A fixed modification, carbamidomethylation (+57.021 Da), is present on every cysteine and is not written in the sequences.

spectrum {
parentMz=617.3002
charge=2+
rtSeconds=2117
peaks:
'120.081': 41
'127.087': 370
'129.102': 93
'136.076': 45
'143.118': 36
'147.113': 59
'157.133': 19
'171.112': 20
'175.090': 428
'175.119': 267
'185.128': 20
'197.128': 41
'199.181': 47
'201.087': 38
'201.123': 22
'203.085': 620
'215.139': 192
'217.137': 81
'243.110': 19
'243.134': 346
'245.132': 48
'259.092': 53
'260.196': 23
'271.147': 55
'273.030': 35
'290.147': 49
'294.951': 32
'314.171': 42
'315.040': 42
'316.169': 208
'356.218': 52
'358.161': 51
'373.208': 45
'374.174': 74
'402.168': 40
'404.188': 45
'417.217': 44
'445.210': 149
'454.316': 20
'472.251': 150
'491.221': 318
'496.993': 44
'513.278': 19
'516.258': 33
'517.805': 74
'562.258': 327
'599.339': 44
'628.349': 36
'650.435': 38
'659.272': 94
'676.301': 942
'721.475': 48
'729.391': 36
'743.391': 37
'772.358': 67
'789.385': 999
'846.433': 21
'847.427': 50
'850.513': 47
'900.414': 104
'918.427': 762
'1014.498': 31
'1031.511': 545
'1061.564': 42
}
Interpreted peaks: 175.090 is a2, 175.119 is y1, 203.085 is b2, 215.139 is LE-28 internal, 217.137 is ML-28 internal, 243.134 is LE internal, 245.132 is ML internal, 290.147 is y2, 316.169 is b3, 356.218 is LEL internal, 374.174 is MLE internal, 404.188 is y3, 417.217 is a4, 445.210 is b4, 491.221 is y4, 516.258 is y9^2, 562.258 is y5, 659.272 is y6-17, 676.301 is y6, 772.358 is y7-17, 789.385 is y7, 900.414 is y8-18, 918.427 is y8, 1031.511 is y9
Top hit: AMLELNASNDR
Certainty: firm
Not ruled out: none found
Mods: none
Precursor mass error: +3.2 ppm
Intensity explained: 77%
Protein match: Replication factor C subunit 2 (RFC2, P35250)
Organism: Homo sapiens
Neutral mass: 1232.586 Da
Order not fixed by the main ion series: A1-M2

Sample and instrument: Origin (species): Homo sapiens. The method of fragmentation was HCD.